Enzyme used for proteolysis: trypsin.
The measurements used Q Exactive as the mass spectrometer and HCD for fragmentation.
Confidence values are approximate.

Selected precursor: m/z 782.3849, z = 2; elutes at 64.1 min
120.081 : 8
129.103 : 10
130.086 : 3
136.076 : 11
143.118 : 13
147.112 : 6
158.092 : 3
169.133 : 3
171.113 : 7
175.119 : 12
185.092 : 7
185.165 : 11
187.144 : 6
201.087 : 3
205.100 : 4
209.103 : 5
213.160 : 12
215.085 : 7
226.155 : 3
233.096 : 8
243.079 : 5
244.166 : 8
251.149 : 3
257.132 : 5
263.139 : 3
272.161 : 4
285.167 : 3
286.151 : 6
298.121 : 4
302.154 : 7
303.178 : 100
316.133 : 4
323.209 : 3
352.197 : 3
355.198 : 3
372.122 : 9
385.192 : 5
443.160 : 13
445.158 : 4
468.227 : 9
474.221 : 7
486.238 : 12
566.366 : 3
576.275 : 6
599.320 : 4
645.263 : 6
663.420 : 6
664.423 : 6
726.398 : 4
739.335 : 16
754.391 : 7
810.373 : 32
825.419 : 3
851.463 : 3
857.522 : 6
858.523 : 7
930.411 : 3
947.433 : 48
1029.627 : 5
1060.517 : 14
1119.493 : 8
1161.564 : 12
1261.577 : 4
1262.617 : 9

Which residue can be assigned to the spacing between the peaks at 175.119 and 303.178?
The gap comes to 128.059. The residue that fits is glutamine (Q), residue mass 128.059.

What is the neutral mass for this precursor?
The expression (m/z − 1.00728) × 2 evaluates to 1562.755 Da.

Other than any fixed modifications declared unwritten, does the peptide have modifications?
Modifications to report: none.

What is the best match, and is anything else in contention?
* GLMTTIHAYTGDQR [very strong]

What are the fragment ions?
175.119 (y_1), 303.178 (y_2), 576.275 (y_5), 739.335 (y_6), 810.373 (y_7), 947.433 (y_8), 474.221 (y_8²⁺), 1060.517 (y_9), 1161.564 (y_10), 1262.617 (y_11), 171.113 (b_2), 302.154 (b_3), 754.391 (b_7), 1261.577 (b_12), 158.092 (y_1-NH3), 285.167 (y_2-H2O), 286.151 (y_2-NH3), 930.411 (y_8-NH3), 385.192 (b_4-H2O), 486.238 (b_5-H2O), 599.320 (b_6-H2O), 143.118 (a_2), 726.398 (a_7), 205.100 (int(MT-CO)), 209.103 (int(HA)), 215.085 (int(MT-H2O)), 233.096 (int(MT)), 251.149 (int(IH)), 352.197 (int(TIH)), 136.076 (Y immonium)

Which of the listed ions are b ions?
b2, b3, b7 and b12.

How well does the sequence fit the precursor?
The error is +2.6 ppm relative to the theoretical m/z of 782.3828.